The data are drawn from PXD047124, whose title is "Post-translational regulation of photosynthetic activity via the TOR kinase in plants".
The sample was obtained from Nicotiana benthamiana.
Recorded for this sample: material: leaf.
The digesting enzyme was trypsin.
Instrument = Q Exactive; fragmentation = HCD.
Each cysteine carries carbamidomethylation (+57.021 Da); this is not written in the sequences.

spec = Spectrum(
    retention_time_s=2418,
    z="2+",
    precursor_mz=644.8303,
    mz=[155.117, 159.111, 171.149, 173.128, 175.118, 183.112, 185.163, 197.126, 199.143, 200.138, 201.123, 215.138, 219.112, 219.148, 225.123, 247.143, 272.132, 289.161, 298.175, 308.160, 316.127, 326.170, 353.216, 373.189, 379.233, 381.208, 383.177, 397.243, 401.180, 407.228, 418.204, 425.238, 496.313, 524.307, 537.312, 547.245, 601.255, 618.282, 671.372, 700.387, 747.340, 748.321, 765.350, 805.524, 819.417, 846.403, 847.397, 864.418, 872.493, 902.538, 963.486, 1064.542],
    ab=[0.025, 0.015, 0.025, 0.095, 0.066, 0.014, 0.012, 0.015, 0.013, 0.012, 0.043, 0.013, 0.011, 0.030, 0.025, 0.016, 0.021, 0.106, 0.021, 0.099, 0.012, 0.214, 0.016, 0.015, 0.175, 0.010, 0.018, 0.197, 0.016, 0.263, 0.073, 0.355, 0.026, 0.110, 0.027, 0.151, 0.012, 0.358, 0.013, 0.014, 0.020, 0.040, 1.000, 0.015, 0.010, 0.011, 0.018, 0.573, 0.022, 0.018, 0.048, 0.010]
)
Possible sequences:
- (pyro)-QLTVVFAEENR (prob. 99%)
Modified residues: cyclisation to pyroglutamate on the N-terminus
Calculated mass: 1287.6459 Da
Precursor mass error: +0.1 ppm
Measured neutral mass: 1287.646 Da
Fragment assignments:
int. VV-CO 171.149
int. TV-CO 173.128
y1 175.118
int. TV-H2O 183.112
a2 197.126
int. VV 199.143
int. TV 201.123
int. LT 215.138
int. FA 219.112
int. VF-CO 219.148
b2 225.123
int. VF 247.143
y2-NH3 272.132
y2 289.161
a3 298.175
b3-H2O 308.160
b3 326.170
y6++ 383.177
a4 397.243
y3-NH3 401.180
b4-H2O 407.228
y3 418.204
b4 425.238
a5 496.313
b5 524.307
y4 547.245
y5-NH3 601.255
y5 618.282
b6 671.372
y6-H2O 747.340
y6-NH3 748.321
y6 765.350
y7-H2O 846.403
y7-NH3 847.397
y7 864.418
y8 963.486
y9 1064.542